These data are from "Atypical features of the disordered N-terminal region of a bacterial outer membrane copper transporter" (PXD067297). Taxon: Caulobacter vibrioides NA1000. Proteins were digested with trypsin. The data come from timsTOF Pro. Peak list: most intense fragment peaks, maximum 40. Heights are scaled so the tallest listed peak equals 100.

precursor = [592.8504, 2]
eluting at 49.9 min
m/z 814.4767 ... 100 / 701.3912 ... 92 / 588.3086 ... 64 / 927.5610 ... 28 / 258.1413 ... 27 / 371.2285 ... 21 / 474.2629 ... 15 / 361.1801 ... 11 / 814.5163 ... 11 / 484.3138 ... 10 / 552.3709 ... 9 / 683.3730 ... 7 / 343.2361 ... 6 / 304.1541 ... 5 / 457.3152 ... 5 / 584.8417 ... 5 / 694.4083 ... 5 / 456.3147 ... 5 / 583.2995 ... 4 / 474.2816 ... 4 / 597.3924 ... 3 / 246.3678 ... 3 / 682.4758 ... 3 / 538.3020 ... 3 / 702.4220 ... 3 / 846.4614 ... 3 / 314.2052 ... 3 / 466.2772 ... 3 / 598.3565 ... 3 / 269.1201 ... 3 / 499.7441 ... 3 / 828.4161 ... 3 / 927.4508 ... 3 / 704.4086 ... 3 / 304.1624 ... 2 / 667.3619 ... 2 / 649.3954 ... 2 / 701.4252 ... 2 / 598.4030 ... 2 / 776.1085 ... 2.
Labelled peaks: none made
Interpretation: no reliable match
Observed mass: 1183.686 Da